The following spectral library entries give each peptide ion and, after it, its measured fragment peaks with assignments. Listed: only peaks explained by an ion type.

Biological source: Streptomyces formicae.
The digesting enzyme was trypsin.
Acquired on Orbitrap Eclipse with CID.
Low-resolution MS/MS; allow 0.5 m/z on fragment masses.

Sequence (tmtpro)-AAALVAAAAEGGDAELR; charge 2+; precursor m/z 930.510
376.27 / 17.72 [b1]
447.24 / 13.07 [b2]
488.30 / 36.11 [y4]
518.36 / 37.50 [b3]
631.44 / 42.33 [b4]
717.34 / 33.72 [y7]
730.48 / 56.01 [b5]
801.63 / 31.84 [b6]
828.37 / 8.98 [y8-H2O]
846.35 / 17.21 [y8]
872.60 / 51.32 [b7]
917.41 / 22.46 [y9]
921.66 / 12.02 [precursor-H2O 2+]
943.62 / 28.10 [b8]
988.35 / 28.30 [y10]
989.46 / 10.40 [y10 isotope]
1014.60 / 19.97 [b9]
1059.49 / 39.75 [y11]
1130.55 / 100.00 [y12]
1131.56 / 9.44 [y12 isotope]
1143.70 / 24.87 [b10]
1229.62 / 54.83 [y13]
1342.72 / 41.41 [y14]
1372.74 / 46.31 [b13]
1413.73 / 31.45 [y15]
1484.78 / 41.09 [y16]
1572.83 / 15.23 [b15]
1686.02 / 9.80 [b16]
Confidence: 99%